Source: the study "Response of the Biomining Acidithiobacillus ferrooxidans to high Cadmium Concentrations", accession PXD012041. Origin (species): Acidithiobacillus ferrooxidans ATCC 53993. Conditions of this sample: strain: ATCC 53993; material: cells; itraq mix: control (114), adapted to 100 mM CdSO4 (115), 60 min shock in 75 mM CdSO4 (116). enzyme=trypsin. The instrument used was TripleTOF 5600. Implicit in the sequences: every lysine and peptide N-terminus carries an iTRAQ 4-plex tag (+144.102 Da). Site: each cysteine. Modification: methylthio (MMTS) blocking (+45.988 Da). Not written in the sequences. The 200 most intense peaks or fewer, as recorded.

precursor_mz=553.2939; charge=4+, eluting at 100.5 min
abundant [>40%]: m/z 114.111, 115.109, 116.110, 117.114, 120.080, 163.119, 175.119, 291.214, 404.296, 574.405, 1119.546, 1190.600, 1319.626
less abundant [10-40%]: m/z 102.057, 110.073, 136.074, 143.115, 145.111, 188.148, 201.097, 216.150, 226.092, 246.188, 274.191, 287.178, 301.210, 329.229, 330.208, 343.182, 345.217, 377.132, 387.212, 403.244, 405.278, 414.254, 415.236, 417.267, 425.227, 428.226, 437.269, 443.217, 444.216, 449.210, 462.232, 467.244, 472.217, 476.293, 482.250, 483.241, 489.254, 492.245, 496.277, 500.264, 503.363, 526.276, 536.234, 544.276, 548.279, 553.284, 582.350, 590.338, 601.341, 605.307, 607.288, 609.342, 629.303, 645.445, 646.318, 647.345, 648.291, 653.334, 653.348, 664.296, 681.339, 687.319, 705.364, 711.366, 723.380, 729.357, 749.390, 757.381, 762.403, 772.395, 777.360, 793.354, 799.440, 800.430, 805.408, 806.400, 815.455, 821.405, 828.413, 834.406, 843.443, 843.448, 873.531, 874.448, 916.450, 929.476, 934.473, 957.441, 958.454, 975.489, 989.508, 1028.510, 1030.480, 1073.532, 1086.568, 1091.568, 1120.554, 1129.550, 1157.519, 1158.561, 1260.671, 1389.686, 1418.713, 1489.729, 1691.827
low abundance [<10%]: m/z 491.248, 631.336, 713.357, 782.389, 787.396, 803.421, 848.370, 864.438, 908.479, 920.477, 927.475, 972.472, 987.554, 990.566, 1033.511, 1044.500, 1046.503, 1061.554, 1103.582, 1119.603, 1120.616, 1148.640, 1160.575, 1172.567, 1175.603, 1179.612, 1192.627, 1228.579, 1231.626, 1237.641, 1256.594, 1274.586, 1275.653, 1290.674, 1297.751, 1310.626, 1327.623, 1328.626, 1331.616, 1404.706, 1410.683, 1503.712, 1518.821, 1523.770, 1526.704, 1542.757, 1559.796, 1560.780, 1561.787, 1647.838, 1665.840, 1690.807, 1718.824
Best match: ALFNDEVAVREGFSSIRR
Posterior probability: 90%
Alternative assignments: none
Mods: only the fixed ones
Elemental formula: C94[13C]3H156N29[15N]O29
Error: -11.8 ppm
Bond coverage: 9 of 17
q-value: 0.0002
Source protein: Uncharacterized protein (DN052_00450, A0A2W1KQN0)
Location: 6-23
Protein's organism: Acidithiobacillus ferrooxidans
Neutral mass: 2209.146 Da
Order not fixed by the main ion series: V7-V9, R10-G12, F13-R17
Fragment annotation:
114.11: tag reporter
115.11: tag reporter
116.11: tag reporter
117.11: tag reporter
120.08: immonium F
175.12: y1
188.15: a1
216.15: b1
329.23: b2
467.24: y8-H2O++
476.29: b3
590.34: b4
601.34: y5-NH3
705.36: b5
723.38: b12++
834.41: b6
916.45: b7-NH3
934.47: y8-NH3
989.51: y17-NH3++
1086.57: b9-NH3
1103.58: b9
1260.67: y11-NH3